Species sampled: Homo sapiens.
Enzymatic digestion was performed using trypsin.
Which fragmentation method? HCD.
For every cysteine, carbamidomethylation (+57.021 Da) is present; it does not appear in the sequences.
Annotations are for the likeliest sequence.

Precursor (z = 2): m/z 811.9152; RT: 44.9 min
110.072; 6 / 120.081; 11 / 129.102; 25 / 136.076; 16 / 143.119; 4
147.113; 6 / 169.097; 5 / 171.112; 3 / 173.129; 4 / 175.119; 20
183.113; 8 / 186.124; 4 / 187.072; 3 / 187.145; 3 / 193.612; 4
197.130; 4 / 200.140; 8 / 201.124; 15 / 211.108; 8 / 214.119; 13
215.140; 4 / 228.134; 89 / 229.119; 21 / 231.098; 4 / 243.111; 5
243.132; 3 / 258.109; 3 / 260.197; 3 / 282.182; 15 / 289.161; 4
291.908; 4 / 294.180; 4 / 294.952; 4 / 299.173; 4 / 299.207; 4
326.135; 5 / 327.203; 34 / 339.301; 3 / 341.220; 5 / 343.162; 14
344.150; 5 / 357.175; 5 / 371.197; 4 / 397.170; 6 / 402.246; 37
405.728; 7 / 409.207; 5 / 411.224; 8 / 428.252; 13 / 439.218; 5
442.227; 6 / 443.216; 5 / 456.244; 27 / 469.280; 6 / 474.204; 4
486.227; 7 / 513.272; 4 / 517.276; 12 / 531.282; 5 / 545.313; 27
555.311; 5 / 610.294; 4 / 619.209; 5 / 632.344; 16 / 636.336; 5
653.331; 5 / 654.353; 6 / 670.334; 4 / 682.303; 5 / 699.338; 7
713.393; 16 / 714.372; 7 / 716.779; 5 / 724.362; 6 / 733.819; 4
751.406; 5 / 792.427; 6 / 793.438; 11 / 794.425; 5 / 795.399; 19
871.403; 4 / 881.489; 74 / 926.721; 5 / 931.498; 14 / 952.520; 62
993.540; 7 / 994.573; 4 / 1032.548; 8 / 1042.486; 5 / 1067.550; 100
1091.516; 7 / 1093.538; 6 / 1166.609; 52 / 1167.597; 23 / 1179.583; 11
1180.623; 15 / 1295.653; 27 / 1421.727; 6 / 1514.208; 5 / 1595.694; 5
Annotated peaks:
* 175.119 = y1 +R
* 289.161 = y2 +N
* 402.246 = y3 +L
* 517.276 = y4 +D
* 713.393 = y6 +PV
* 405.728 = y7(2+) +P
* 881.489 = y8 +A
* 952.520 = y9 +A
* 1067.550 = y10 +D
* 1166.609 = y11 +V
* 1295.653 = y12 +E
* 228.134 = b2 +LN
* 327.203 = b3 +V
* 456.244 = b4 +E
* 555.311 = b5 +V
* 670.334 = b6 +D
* 792.427 = y7-H2O
* 211.108 = b2-NH3
* 439.218 = b4-NH3
* 724.362 = b7-NH3
* 795.399 = b8-NH3
* 200.140 = a2
* 299.207 = a3
* 428.252 = a4
* 169.097 = int. AP
* 186.124 = int. NV-CO
* 187.072 = int. DA
* 197.130 = int. PV
* 201.124 = int. VE-CO
* 214.119 = int. NV
* 229.119 = int. VE
* 258.109 = int. DAA
* 294.180 = int. PPV
* 343.162 = int. NVE
* 357.175 = int. VDAA
* 409.207 = int. PPVD
* 442.227 = int. NVEV
* 443.216 = int. VEVD
* 636.336 = int. PPVDLN
Interpretation: LNVEVDAAPPVDLNR isolated at M+1 (90%)
Formula: C70H116N20O24
Monoisotopic mass: 1620.8471 Da
Share of listed intensity explained: 63%
Taxon: Homo sapiens
Measured neutral mass: 1621.816 Da (M+1 peak)